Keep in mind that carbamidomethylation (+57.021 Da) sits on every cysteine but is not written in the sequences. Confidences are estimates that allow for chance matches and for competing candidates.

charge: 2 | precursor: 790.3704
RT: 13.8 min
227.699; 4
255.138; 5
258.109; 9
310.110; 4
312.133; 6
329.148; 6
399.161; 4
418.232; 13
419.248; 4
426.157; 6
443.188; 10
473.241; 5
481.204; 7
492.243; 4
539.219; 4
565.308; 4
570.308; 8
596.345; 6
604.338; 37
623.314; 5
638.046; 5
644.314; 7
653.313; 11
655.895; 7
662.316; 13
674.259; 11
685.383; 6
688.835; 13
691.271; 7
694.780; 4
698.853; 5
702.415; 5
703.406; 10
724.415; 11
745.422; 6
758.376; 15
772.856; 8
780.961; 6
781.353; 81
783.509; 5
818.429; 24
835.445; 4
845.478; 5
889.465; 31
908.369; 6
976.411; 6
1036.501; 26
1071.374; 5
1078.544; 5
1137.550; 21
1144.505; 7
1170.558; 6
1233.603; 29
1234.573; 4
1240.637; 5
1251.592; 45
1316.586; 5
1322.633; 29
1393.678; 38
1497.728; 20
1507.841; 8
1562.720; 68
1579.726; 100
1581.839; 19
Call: DAAANTM[+15.9949]ADVSVSSPK
Confidence in the match: 0.99
Competing matches: none close
Modified residues: oxidation on M7; Molecular formula: C63H106N18O27S; Theoretical neutral mass: 1578.7196 Da; Error: +4.2 ppm; Order not fixed by the main ion series: D1-A2, S11-V12, S13-K16
Interpreted peaks:
258.109  b3
329.148  b4
418.232  y4
426.157  b5-NH3
443.188  b5
604.338  y6
653.313  y13-NH3 2+
685.383  y7-H2O
688.835  y14-NH3 2+
691.271  b7
703.406  y7
758.376  precursor-CH4SO 2+
818.429  y8
889.465  y9
976.411  b10
1036.501  y10
1137.550  y11
1144.505  b12-H2O
1234.573  y12-NH3
1251.592  y12
1322.633  y13
1393.678  y14
1579.726  precursor

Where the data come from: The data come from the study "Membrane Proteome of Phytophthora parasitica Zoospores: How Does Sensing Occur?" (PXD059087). Sample from Phytophthora nicotianae. Digestion was done with trypsin. Acquired on timsTOF Pro.